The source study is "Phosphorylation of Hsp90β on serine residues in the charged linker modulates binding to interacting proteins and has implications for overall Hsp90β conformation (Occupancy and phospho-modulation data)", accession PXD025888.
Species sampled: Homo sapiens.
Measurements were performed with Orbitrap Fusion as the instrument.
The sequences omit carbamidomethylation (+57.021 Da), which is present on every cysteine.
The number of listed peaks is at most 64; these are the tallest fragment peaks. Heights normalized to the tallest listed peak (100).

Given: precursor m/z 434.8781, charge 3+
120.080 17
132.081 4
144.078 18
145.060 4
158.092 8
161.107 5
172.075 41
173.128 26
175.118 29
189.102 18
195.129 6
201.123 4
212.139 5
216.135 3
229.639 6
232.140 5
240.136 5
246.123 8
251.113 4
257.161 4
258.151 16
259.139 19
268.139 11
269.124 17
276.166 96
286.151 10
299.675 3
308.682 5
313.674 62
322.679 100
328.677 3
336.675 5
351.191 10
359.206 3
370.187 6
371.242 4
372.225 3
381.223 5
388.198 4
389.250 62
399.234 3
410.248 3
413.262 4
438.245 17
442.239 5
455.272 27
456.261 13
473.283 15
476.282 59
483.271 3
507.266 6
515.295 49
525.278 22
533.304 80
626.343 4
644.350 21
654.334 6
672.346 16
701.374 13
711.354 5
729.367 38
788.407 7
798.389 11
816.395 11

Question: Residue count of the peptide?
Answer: 11 residues in total.

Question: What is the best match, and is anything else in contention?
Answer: ERLGS(ph)FGSITR
Assignment confidence: 99%

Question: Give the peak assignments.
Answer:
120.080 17 Imm-F
132.081 4 unknown
144.078 18 unknown
145.060 4 internal GS
158.092 8 y1-NH3
161.107 5 unknown
172.075 41 unknown
173.128 26 internal SI-CO
175.118 29 y1
189.102 18 unknown
195.129 6 y3++
201.123 4 internal SI
212.139 5 unknown
216.135 3 unknown
229.639 6 y4-H2O++
232.140 5 unknown
240.136 5 unknown
246.123 8 unknown
251.113 4 unknown
257.161 4 unknown
258.151 16 unknown
259.139 19 y2-NH3
268.139 11 b2-H2O
269.124 17 b2-NH3
276.166 96 y2
286.151 10 b2
299.675 3 unknown
308.682 5 unknown
313.674 62 unknown
322.679 100 unknown
328.677 3 unknown
336.675 5 b6-H3PO4++
351.191 10 unknown
359.206 3 unknown
370.187 6 unknown
371.242 4 a3
372.225 3 y3-NH3
381.223 5 b3-H2O
388.198 4 unknown
389.250 62 y3
399.234 3 b3
410.248 3 unknown
413.262 4 unknown
438.245 17 b4-H2O
442.239 5 unknown
455.272 27 unknown
456.261 13 unknown
473.283 15 unknown
476.282 59 y4
483.271 3 unknown
507.266 6 unknown
515.295 49 y5-H2O
525.278 22 b5-H3PO4
533.304 80 y5
626.343 4 unknown
644.350 21 unknown
654.334 6 unknown
672.346 16 b6-H3PO4
701.374 13 unknown
711.354 5 unknown
729.367 38 b7-H3PO4
788.407 7 unknown
798.389 11 unknown
816.395 11 b8-H3PO4

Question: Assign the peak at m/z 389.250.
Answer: The peak at m/z 389.250 is assigned to y3, which represents the last 3 residues (ITR), charge 1+.

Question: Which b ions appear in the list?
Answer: b2 and b3.